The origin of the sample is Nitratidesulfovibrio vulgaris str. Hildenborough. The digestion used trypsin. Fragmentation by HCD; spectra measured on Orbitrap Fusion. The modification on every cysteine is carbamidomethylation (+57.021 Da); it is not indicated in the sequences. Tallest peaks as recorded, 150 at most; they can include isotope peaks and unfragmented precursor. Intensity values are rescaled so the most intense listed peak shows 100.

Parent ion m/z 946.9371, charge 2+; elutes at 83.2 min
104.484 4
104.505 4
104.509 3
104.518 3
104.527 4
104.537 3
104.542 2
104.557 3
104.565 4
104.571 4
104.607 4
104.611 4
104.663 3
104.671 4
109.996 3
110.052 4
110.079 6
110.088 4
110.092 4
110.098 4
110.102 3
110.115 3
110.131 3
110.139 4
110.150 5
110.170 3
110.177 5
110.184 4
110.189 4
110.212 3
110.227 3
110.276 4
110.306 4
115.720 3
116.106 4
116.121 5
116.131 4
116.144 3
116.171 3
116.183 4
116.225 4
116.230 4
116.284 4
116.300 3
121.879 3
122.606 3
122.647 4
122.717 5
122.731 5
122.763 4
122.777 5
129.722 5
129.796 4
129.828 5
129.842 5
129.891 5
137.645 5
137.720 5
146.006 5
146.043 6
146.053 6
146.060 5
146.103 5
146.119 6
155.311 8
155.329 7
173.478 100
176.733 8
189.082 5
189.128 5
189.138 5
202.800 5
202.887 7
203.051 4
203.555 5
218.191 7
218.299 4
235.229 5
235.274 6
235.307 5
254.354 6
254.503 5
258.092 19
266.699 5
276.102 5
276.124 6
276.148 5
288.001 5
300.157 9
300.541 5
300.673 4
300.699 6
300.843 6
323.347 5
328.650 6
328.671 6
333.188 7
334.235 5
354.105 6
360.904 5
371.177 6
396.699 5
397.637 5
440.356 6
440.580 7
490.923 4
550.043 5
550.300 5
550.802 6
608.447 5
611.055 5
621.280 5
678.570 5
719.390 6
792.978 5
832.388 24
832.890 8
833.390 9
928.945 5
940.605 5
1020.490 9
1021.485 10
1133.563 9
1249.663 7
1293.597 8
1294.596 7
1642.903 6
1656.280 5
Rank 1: TGAPCLCIDADCLLTGR
Confidence: high
Molecular formula: C76H129N23O27S3 | Theoretical neutral mass: 1891.8590 Da | Bond coverage: 6 of 16 | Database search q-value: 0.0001 | Protein match: Nucleotide-diphospho-sugar transferase domain-containing protein (DVU_0669, Q72EA9) | Protein positions: 84-100 | Protein's organism: Nitratidesulfovibrio vulgaris | Observed mass: 1891.860 Da | Order not fixed by the main ion series: T1-A3, P4-L6, D9-D11, C12-L14, T15-R17
Ion assignments:
333.188 → y3
719.390 → y6
1020.490 → y9
1133.563 → y10
1293.597 → y11
832.388 → y14 2+
832.890 → y14 2+ M+1
833.390 → y14 2+ M+2
1021.485 → y9 M+1
1294.596 → y11 M+1